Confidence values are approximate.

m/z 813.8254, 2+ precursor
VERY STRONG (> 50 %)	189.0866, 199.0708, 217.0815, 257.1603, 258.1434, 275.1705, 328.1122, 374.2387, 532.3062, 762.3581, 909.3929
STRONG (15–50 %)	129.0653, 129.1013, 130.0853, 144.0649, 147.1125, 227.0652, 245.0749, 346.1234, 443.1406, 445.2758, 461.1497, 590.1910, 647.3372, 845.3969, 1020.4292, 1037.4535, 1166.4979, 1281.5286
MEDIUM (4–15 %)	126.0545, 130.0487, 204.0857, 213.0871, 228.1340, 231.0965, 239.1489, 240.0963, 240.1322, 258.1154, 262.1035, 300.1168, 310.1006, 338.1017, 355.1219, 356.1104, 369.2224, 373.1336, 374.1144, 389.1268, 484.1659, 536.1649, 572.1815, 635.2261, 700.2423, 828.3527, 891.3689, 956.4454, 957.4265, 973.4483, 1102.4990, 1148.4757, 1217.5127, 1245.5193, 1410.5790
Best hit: DTEDEQM(ox)DDSAVQK (99%)
Mods: oxidation on M7
Chemical formula: C62H99N17O32S
Monoisotopic mass: 1625.6363 Da
Precursor mass error: -0.0 ppm
Neutral mass: 1625.636 Da
Stretches of unproven order: D1-T2
Fragment ions: y1 +K 147.1125, y2 +Q 275.1705, y3 +V 374.2387, y4 +A 445.2758, y5 +S 532.3062, y6 +D 647.3372, y7 +D 762.3581, y8 +M(ox) 909.3929, y9 +Q 1037.4535, y10 +E 1166.4979, y11 +D 1281.5286, b2 +DT 217.0815, b3 +E 346.1234, b4 +D 461.1497, b5 +E 590.1910, y1-H2O 129.1013, y1-NH3 130.0853, y2-H2O 257.1603, y2-NH3 258.1434, y8-CH4SO 845.3969, y9-CH4SO 973.4483, y9-NH3 1020.4292, y10-CH4SO 1102.4990, y10-H2O 1148.4757, y11-CH4SO 1217.5127, b2-H2O 199.0708, b3-H2O 328.1122, b4-H2O 443.1406, b5-H2O 572.1815, b6-H2O 700.2423, a2 189.0866, TE-H2O internal 213.0871, ED-H2O internal 227.0652, VQ internal 228.1340, TE internal 231.0965, ED internal 245.0749, DEQ-H2O internal 355.1219, EDE-H2O internal 356.1104, DEQ internal 373.1336, EDE internal 374.1144, DDSA internal 389.1268

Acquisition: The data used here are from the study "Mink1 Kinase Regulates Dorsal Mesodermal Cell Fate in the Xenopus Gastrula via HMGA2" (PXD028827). Material from Xenopus tropicalis was analysed. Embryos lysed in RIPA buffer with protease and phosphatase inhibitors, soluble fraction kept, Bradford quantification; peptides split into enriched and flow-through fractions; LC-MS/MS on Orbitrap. Acquired on LTQ Orbitrap Elite.